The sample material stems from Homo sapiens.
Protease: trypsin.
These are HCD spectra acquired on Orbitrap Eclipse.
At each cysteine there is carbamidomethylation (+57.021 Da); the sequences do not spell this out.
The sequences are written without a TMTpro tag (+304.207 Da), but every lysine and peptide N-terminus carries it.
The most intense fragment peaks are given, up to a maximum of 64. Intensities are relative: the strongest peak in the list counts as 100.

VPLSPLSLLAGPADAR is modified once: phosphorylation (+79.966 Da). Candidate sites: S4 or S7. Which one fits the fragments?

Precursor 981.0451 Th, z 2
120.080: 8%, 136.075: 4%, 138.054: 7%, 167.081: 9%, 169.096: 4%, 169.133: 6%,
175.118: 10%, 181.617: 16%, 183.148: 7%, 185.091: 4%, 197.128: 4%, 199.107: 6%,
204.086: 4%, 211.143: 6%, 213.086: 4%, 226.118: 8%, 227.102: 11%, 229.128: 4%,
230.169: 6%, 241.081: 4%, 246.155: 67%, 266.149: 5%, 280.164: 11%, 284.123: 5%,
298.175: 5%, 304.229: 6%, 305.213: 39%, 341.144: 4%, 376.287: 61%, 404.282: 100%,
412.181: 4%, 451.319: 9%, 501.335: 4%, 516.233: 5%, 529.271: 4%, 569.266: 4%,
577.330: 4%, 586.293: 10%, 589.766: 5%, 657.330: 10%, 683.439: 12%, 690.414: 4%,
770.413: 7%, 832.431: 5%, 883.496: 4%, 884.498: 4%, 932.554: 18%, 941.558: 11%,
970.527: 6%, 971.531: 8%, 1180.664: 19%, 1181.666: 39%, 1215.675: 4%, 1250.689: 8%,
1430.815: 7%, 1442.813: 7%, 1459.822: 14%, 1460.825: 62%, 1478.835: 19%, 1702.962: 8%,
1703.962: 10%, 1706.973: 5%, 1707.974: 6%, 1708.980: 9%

The modification resides on S4; written in full, VPLS[Phospho]PLSLLAGPADAR. The assignment to S4 agrees with y10 at 970.527 and y12 at 1180.664, while the assignment to S7 does not.

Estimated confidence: 0.99
Matched peaks: [(169.096, "int(PA)"), (175.118, "y1"), (183.148, "int(PL-28)"), (211.143, "int(PL)"), (226.118, "int(AGP)"), (229.128, "y2-17"), (246.155, "y2"), (280.164, "int(PLS-18)"), (284.123, "int(PAD)"), (298.175, "int(PLS)"), (305.213, "cleaved tag"), (341.144, "int(GPAD)"), (376.287, "a1"), (404.282, "b1"), (501.335, "b2"), (529.271, "y5"), (569.266, "y6-17"), (586.293, "y6"), (657.330, "y7"), (683.439, "b4-98"), (770.413, "y8"), (883.496, "y9"), (884.498, "y9 isotope"), (970.527, "y10"), (1180.664, "y12"), (1459.822, "y15-98")]